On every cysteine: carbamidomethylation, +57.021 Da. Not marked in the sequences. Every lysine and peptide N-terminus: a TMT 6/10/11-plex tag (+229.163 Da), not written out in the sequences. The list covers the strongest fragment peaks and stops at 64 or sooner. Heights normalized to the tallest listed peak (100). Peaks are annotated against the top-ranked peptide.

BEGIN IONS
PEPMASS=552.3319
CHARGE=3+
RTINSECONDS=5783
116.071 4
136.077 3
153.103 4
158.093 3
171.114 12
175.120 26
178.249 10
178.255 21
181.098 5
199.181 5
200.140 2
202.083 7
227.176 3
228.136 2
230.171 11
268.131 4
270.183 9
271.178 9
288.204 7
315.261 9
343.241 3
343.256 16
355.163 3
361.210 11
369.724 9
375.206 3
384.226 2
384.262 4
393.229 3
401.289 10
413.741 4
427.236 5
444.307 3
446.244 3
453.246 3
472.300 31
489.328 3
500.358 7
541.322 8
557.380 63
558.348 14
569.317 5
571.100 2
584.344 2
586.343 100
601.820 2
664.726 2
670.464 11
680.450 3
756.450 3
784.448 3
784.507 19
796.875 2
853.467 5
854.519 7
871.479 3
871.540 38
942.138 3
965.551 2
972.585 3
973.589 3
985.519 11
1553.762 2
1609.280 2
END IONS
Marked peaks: 586.343 b3, 557.380 y5, 871.540 y8, 472.300 b2, 175.120 y1, 784.507 y7, 343.256 b1, 558.348 a3, 171.114 int. LG, 985.519 b7, 230.171 tag ion, 670.464 y6, 401.289 y3, 271.178 y2-17, 315.261 a1, 270.183 int. LGV, 500.358 y4, 288.204 y2, 202.083 int. SN, 854.519 y8-17, 853.467 b6-18, 569.317 b3-17, 199.181 int. II-28, 384.262 y3-17, 973.589 y9 M+1, 972.585 y9, 871.479 b6, 444.307 a2, 756.450 a5, 784.448 b5, 227.176 int. II, 158.093 y1-17, 200.140 int. NL-28, 228.136 int. NL, 384.226 int. NLGV
Hits:
* IENPTSNLGVIIR, very high, 99%
Share of listed intensity explained: 78% | Backbone bonds with an ion: 12 of 12 | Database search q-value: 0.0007 | Protein's organism: Desulfitobacterium hafniense | Precursor neutral mass: 1653.974 Da

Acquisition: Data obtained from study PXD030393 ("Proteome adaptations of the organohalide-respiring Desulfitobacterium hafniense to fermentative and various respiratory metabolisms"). The sample analysed here came from Desulfitobacterium hafniense DCB-2. The sample: strain: DCB-2; material: cells; extract: OFF-Gel peptide fraction; fraction: 08. Enzyme used for proteolysis: trypsin. How were the spectra acquired? On Orbitrap Fusion Lumos, using HCD.